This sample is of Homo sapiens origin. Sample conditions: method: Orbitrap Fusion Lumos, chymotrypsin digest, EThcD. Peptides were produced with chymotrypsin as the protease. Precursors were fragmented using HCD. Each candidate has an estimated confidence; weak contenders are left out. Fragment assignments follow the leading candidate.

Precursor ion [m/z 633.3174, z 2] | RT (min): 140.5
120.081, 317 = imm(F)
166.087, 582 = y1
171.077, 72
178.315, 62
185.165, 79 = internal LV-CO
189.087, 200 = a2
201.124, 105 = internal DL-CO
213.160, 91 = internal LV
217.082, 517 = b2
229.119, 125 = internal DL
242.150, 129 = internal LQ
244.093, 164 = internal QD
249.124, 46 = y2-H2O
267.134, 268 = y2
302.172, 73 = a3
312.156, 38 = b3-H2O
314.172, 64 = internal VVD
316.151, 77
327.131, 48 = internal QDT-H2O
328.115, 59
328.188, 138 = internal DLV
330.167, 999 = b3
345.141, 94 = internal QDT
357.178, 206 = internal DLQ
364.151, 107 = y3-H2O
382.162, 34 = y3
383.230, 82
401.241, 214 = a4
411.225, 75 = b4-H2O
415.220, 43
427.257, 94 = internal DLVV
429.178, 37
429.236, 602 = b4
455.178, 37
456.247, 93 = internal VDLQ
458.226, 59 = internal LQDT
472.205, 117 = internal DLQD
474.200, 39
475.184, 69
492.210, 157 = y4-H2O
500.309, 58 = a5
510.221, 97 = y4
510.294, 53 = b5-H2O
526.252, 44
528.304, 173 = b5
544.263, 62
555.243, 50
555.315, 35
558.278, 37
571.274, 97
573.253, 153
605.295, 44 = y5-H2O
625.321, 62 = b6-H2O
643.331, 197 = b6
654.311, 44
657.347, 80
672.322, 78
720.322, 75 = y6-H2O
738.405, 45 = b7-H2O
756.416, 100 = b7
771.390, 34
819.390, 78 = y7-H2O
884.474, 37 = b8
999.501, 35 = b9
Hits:
#1 TDLVVDLQDTF, confident, 99%
Formula: C56H88N12O21
Precursor mass error: +1.2 ppm
Bonds covered: 9 of 10
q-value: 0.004
Observed mass: 1264.620 Da
Order not shown by the fragments: T1-D2